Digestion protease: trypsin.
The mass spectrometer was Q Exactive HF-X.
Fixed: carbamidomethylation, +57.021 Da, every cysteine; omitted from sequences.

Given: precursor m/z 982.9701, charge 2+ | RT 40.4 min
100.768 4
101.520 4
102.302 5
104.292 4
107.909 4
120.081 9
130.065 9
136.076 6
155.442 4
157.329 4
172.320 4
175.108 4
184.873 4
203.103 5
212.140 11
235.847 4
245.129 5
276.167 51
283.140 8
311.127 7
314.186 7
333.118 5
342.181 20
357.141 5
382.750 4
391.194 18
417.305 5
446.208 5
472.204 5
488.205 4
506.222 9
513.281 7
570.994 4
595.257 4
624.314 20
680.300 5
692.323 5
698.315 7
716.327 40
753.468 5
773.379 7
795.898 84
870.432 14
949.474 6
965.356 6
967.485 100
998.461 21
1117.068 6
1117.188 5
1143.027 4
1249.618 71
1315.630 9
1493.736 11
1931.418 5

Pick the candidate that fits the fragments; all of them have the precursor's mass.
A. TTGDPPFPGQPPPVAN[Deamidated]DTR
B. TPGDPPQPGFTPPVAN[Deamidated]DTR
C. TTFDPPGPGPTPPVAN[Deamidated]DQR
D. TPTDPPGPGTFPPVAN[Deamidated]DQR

The answer is A.

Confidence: confident, 99%
Annotation: y2 (276.167), y3 (391.194), y4 (506.222), y7 (773.379), y8 (870.432), y9 (967.485), y12 (1249.618), y14 (1493.736), y15^2 (795.898), b2 (203.103), b5 (472.204), b7 (716.327), b10 (998.461), y4-H2O (488.205), y9-H2O (949.474), b4-H2O (357.141), b7-H2O (698.315), a2 (175.108), int. PF (245.129), int. PGQ (283.140), int. PPF (342.181), int. PPFPGQ (624.314), F immonium (120.081)